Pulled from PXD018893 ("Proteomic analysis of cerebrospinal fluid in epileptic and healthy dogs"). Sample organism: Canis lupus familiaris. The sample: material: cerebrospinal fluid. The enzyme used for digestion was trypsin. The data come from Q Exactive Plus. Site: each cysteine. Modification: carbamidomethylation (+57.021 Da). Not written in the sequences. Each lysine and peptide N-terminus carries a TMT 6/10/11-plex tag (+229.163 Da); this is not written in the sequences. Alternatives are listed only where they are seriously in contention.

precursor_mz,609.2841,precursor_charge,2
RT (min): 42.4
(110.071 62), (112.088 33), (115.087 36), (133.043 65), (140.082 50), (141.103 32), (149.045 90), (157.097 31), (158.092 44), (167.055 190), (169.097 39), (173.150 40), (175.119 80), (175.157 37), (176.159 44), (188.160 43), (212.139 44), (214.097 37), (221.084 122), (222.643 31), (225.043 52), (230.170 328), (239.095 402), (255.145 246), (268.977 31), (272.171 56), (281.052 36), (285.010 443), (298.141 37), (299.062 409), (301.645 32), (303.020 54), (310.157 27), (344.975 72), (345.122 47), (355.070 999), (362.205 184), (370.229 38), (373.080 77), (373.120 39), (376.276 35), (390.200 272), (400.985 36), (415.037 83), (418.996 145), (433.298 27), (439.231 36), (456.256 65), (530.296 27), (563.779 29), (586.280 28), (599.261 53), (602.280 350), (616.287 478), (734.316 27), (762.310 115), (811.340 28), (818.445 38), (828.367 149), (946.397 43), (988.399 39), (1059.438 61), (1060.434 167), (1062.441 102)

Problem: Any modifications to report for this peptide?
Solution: None.

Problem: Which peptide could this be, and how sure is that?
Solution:
1. CPDCPSPR: confident, 99%

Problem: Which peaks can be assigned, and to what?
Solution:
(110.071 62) unassigned, (112.088 33) imm R-NH3, (115.087 36) unassigned, (133.043 65) imm C(cam), (140.082 50) unassigned, (141.103 32) unassigned, (149.045 90) unassigned, (157.097 31) unassigned, (158.092 44) y1-NH3, (167.055 190) unassigned, (169.097 39) unassigned, (173.150 40) unassigned, (175.119 80) y1, (175.157 37) unassigned, (176.159 44) unassigned, (188.160 43) unassigned, (212.139 44) unassigned, (214.097 37) unassigned, (221.084 122) unassigned, (222.643 31) unassigned, (225.043 52) unassigned, (230.170 328) cleaved tag, (239.095 402) unassigned, (255.145 246) y2-NH3, (268.977 31) unassigned, (272.171 56) y2, (281.052 36) unassigned, (285.010 443) unassigned, (298.141 37) unassigned, (299.062 409) unassigned, (301.645 32) unassigned, (303.020 54) unassigned, (310.157 27) unassigned, (344.975 72) unassigned, (345.122 47) int. CPS, (355.070 999) unassigned, (362.205 184) a1, (370.229 38) unassigned, (373.080 77) unassigned, (373.120 39) int. PDC, (376.276 35) unassigned, (390.200 272) b1, (400.985 36) unassigned, (415.037 83) unassigned, (418.996 145) unassigned, (433.298 27) unassigned, (439.231 36) y4-NH3, (456.256 65) y4, (530.296 27) unassigned, (563.779 29) unassigned, (586.280 28) unassigned, (599.261 53) y5-NH3, (602.280 350) b3, (616.287 478) y5, (734.316 27) a4, (762.310 115) b4, (811.340 28) y7-NH3, (818.445 38) unassigned, (828.367 149) y7, (946.397 43) b6, (988.399 39) unassigned, (1059.438 61) unassigned, (1060.434 167) unassigned, (1062.441 102) unassigned

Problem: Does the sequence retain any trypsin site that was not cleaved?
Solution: No site was missed.

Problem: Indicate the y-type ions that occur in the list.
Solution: y1, y2, y4, y5 and y7.